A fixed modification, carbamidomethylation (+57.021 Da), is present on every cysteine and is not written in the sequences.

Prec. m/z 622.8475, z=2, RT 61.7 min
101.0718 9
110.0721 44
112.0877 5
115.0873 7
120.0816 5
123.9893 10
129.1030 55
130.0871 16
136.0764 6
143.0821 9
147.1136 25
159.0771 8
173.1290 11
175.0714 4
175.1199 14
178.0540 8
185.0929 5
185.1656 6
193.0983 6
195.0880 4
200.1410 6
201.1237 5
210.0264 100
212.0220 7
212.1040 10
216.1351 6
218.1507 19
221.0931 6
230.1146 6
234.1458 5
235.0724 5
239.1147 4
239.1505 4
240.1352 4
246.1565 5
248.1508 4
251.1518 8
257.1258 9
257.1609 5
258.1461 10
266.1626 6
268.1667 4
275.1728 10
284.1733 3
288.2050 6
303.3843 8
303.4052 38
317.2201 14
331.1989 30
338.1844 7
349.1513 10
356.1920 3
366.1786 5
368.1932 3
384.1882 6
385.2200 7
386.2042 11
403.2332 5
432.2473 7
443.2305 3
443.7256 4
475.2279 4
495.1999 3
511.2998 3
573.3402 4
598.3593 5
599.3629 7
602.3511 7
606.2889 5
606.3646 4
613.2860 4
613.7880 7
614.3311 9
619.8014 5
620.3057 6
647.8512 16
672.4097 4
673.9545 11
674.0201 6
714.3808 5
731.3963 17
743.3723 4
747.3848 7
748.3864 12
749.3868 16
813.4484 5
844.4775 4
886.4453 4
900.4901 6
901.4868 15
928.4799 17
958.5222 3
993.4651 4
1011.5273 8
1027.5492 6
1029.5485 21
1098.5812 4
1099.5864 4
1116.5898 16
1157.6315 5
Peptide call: KSANIEAVDVAK
Reliability: near certain, 99%
Calculated mass: 1243.6772 Da
Source protein: Glycine cleavage system P protein (Gldc, Q9VH09)
Species: Drosophila melanogaster
Precursor neutral mass: 1243.680 Da
Order taken from the database: none
Identified fragments: 129.1030 = y1-H2O, 130.0871 = y1-NH3, 147.1136 = y1, 200.1410 = y2-H2O, 201.1237 = y2-NH3, 216.1351 = b2, 218.1507 = y2, 317.2201 = y3, 384.1882 = b4-NH3, 386.2042 = internal-SANI, 432.2473 = y4, 602.3511 = y6, 614.3311 = prec-NH3++, 714.3808 = b7, 731.3963 = y7, 813.4484 = b8, 844.4775 = y8, 928.4799 = b9, 958.5222 = y9, 1027.5492 = b10, 1098.5812 = b11, 1099.5864 = b11 isotope, 1116.5898 = y11

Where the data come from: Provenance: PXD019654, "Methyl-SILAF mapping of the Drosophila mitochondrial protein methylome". The sample derives from Drosophila melanogaster. Enzyme: trypsin. The spectra were recorded with HCD fragmentation.